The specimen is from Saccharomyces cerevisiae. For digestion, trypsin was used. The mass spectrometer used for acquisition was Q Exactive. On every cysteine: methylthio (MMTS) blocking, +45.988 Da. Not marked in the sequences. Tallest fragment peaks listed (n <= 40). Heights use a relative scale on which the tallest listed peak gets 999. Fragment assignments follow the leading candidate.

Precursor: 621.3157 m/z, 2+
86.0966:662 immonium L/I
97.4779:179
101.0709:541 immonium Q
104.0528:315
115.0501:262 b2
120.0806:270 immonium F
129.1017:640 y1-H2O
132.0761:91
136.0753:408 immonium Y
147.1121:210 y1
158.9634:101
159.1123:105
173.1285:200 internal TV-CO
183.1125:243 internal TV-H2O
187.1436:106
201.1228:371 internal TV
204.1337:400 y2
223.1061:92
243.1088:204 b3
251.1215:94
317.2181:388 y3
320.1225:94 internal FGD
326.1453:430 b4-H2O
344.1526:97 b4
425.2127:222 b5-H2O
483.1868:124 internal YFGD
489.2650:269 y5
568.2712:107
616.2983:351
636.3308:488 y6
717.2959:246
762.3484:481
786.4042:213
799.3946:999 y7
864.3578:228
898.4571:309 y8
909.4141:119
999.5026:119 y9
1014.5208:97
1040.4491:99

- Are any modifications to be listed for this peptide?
  No modification to report.

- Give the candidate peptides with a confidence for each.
  GGQTVYFGDIGK (prob. 0.90)